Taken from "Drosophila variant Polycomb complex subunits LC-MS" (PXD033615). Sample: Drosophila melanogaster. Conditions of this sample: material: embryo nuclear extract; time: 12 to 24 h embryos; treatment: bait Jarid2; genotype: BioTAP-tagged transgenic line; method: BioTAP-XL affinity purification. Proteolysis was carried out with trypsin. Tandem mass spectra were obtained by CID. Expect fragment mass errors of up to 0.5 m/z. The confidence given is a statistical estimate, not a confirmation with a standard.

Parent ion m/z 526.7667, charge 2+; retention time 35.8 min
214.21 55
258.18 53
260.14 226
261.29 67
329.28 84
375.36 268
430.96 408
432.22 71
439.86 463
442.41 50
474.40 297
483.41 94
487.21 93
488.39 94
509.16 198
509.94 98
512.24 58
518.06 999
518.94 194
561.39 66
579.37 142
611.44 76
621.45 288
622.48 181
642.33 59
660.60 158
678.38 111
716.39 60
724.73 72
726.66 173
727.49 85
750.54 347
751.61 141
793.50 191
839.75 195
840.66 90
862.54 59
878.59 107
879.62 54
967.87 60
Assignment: SSQEFVDLK, probability 0.99
PTMs: none
Formula: C46H73N11O17
Precursor mass error: +0.2 ppm
Bond coverage: 7 of 8
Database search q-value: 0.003
Interpreted peaks:
214.21 55 ?
258.18 53 ?
260.14 226 ?
261.29 67 ?
329.28 84 ?
375.36 268 y(3)
430.96 408 y(7)-H2O++
432.22 71 b(4)
439.86 463 y(7)++
442.41 50 ?
474.40 297 y(4)
483.41 94 y(8)++
487.21 93 ?
488.39 94 ?
509.16 198 ?
509.94 98 ?
512.24 58 ?
518.06 999 precursor-H2O++
518.94 194 ?
561.39 66 b(5)-H2O
579.37 142 b(5)
611.44 76 ?
621.45 288 y(5)
622.48 181 ?
642.33 59 ?
660.60 158 ?
678.38 111 b(6)
716.39 60 ?
724.73 72 ?
726.66 173 ?
727.49 85 ?
750.54 347 y(6)
751.61 141 y(6) isotope
793.50 191 b(7)
839.75 195 ?
840.66 90 ?
862.54 59 ?
878.59 107 y(7)
879.62 54 y(7) isotope
967.87 60 ?